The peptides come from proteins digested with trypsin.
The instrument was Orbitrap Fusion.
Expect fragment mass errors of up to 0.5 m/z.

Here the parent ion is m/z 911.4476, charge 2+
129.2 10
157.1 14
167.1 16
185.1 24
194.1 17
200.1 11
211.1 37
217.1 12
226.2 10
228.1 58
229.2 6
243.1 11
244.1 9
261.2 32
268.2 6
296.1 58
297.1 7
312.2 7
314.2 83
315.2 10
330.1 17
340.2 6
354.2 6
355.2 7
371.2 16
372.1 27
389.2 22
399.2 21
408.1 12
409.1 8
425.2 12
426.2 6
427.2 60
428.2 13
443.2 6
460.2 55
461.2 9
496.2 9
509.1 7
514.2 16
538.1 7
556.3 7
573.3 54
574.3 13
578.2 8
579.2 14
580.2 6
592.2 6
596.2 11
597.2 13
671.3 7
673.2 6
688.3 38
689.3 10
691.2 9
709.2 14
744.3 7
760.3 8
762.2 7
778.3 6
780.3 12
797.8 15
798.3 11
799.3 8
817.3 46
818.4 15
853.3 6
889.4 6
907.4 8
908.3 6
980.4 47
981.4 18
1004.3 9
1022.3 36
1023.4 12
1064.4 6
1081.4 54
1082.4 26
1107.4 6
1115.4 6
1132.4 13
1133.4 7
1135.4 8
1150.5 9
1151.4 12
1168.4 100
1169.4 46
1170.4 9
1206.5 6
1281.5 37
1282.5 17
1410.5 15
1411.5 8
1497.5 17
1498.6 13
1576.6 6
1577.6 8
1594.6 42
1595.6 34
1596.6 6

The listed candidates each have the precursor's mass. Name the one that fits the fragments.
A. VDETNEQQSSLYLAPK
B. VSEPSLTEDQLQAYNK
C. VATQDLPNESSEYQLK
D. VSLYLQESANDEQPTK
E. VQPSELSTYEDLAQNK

E; VQPSELSTYEDLAQNK. Looking at matched b and y ions, we get 5 for A, 2 for B, 0 for C, 2 for D and 15 for E.

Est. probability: 99%
Assignments: y2 +NK at 261.2, y3 +Q at 389.2, y4 +A at 460.2, y5 +L at 573.3, y6 +D at 688.3, y7 +E at 817.3, y8 +Y at 980.4, y9 +T at 1081.4, y10 +S at 1168.4, y11 +L at 1281.5, y12 +E at 1410.5, y13 +S at 1497.5, y14 +P at 1594.6, y14 2+ at 797.8, b2 +VQ at 228.1, y2-H2O at 243.1, y3-H2O at 371.2, y3-NH3 at 372.1, y4-NH3 at 443.2, y5-NH3 at 556.3, y6-NH3 at 671.3, y9-NH3 at 1064.4, y10-H2O at 1150.5, y10-NH3 at 1151.4, y14-H2O at 1576.6, y14-NH3 at 1577.6, b2-NH3 at 211.1, a2 at 200.1, y4 M+1 at 461.2, y5 M+1 at 574.3, y6 M+1 at 689.3, y7 M+1 at 818.4, y8 M+1 at 981.4, y9 M+1 at 1082.4, y10 M+1 at 1169.4, y11 M+1 at 1282.5, y12 M+1 at 1411.5, y13 M+1 at 1498.6, y14 M+1 at 1595.6